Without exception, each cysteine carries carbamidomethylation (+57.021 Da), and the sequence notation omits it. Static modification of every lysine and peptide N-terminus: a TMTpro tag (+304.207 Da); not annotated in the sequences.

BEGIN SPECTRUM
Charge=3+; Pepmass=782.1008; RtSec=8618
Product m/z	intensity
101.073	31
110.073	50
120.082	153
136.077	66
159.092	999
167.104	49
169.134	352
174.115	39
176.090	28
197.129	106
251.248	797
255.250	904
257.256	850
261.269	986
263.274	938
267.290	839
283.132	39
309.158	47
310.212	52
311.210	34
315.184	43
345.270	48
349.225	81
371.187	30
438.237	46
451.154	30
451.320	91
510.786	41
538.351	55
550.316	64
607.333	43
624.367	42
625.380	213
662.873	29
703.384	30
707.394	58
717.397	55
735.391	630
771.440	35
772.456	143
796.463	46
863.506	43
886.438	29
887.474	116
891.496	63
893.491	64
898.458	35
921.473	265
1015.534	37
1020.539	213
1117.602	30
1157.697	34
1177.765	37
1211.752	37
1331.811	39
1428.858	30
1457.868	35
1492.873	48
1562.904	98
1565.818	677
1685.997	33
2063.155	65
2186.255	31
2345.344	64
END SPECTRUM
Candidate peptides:
* SGTGQWVPVLQDFSSK: confident, 99%
Monoisotopic mass: 2343.2720 Da
Intensity explained: 28%
Stretches of unproven order: S1-T3, V9-L10
Fragment annotation: 120.082 = imm(F) | 159.092 = imm(W) | 310.212 = PVL internal | 451.320 = y1 | 538.351 = y2 | 550.316 = b3 | 607.333 = b4 | 625.380 = y3 | 662.873 = y9²⁺ | 707.394 = a5 | 735.391 = b5 | 772.456 = y4 | 887.474 = y5 | 921.473 = b6 | 1015.534 = y6 | 1020.539 = b7 | 1117.602 = b8

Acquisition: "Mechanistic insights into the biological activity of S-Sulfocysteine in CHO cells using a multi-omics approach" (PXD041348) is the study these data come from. In terms of species, the sample is from Cricetulus griseus. Experimental condition: run type: fraction series; strain: CHO-K1 GS; material: cells; extract: tryptic peptides, high pH reversed-phase fraction; fraction: fraction 4. The protease here was trypsin. Recorded on timsTOF Pro.